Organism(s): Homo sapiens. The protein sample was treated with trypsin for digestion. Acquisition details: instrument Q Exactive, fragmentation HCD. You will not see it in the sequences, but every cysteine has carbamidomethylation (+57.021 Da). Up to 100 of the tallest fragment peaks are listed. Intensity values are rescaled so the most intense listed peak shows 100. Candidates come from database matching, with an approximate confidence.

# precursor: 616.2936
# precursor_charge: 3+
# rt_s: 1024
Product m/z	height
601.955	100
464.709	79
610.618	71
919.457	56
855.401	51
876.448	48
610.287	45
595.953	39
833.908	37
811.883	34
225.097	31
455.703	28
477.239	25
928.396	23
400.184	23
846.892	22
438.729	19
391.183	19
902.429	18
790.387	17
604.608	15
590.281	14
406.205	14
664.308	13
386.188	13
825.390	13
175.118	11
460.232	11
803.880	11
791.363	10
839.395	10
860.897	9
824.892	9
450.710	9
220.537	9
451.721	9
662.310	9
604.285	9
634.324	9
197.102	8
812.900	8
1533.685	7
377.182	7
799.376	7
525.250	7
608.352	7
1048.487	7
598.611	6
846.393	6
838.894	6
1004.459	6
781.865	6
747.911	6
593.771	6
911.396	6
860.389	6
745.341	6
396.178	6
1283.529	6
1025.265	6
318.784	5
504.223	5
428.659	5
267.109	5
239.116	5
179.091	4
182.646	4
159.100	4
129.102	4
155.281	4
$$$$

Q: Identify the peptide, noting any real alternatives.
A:
#1 HSGSRHHEPSTR[Deamidated]AGSSR: probable

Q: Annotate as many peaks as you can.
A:
y(1): 175.118
y(4): 406.205
y(5): 477.239
y(6): 634.324
y(9): 919.457
y(9)^2+: 460.232
y(10): 1048.487
y(15)^2+: 811.883
y(16)^2+: 855.401
b(2): 225.097
b(5): 525.250
b(6): 662.310
b(7): 799.376
b(7)^2+: 400.184
b(8): 928.396
b(8)^2+: 464.709
y(9)-17: 902.429
y(9)-17^2+: 451.721
y(16)-18^2+: 846.393
y(16)-17^2+: 846.892
b(7)-18^2+: 391.183
b(8)-17: 911.396
b(8)-18^2+: 455.703
b(9)-18^2+: 504.223
a(2): 197.102
precursor-18^3+: 610.287
precursor-17^3+: 610.618
int HE: 267.109

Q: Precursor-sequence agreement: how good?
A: Error in ppm: +0.6 (calculated m/z 616.2932).

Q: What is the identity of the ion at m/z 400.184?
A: The signal at m/z 400.184 corresponds to b(7)^2+, namely the first 7 residues (HSGSRHH), charge 2+.